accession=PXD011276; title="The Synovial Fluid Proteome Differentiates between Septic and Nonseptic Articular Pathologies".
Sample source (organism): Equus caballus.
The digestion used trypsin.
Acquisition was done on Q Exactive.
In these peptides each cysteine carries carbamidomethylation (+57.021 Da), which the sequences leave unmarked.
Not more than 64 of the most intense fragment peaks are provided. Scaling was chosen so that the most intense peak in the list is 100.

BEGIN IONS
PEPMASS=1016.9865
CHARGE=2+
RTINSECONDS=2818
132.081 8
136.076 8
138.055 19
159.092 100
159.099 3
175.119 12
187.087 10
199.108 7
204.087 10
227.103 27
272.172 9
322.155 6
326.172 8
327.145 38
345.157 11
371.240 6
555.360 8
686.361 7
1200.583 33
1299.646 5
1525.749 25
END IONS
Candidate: GTWYPEVPKCEWEVPR [99%]
Modified residues: only the fixed ones | Molecular formula: C94H133N23O26S | Calculated mass: 2031.9513 Da | Error: +3.5 ppm | Matched intensity: 82% | Taxon: Equus caballus
Fragment assignments: {"Imm-Y": 136.076, "Imm-W": 159.092, "y1": 175.119, "internal-PE-CO": 199.108, "internal-PE": 227.103, "y2": 272.172, "internal-PEV": 326.172, "b3-H2O": 327.145, "b3": 345.157, "y3": 371.240, "y5": 686.361, "y9": 1200.583, "y10": 1299.646, "y12": 1525.749}